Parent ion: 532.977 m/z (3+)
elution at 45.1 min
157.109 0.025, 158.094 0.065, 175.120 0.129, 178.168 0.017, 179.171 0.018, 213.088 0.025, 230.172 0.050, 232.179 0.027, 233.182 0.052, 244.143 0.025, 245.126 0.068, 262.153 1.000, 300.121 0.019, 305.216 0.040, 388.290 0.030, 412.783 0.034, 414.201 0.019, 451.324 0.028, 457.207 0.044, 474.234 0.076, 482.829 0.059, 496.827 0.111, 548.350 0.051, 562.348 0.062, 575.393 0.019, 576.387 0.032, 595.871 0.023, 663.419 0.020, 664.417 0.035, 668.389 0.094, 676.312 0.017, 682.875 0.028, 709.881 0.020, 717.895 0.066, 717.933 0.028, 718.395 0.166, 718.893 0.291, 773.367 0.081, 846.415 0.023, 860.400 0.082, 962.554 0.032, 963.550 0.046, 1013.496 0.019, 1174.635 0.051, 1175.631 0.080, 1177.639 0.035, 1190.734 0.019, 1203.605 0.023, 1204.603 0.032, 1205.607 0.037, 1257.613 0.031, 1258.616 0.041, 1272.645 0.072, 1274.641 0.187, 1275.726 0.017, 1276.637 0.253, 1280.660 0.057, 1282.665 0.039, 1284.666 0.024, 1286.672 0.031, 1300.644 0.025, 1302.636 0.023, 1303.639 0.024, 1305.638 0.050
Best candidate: [TMTpro]-K[TMTpro]SPAMPDSR [99%]
Mods: a TMTpro tag on the N-terminus and a TMTpro tag on K1; Molecular formula: C56[13C]14H119N15[15N]4O20S; Theoretical neutral mass: 1595.8951 Da; Backbone bonds with an ion: 7 of 8; Order not fixed by the main ion series: P6-D7
Explained peaks:
- y1, 175.120
- y2, 262.153
- y4, 474.234
- y6, 676.312
- y7, 773.367
- y8, 860.400
- b2^2, 412.783
- b4^2, 496.827
- b5^2, 562.348
- b7^2, 668.389
- y1-H2O, 157.109
- y1-NH3, 158.094
- y2-H2O, 244.143
- y2-NH3, 245.126
- y4-NH3, 457.207
- int(PD), 213.088
- int(PDS), 300.121
- intact tag, 305.216

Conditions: The sample was prepared from Mus musculus. The study examines how protein solubility changes in the mouse hippocampus during aging, profiling soluble and insoluble protein fractions. Samples from different ages and fractions were labelled with 18-plex TMT, pooled, and fractionated by basic pH reverse phase chromatography, so each run holds all conditions. Conditions of this sample: run type: fraction series; material: hippocampus; fraction: 1. The proteins had been digested by trypsin. Fragment spectra were generated by HCD and measured on Orbitrap Exploris 480.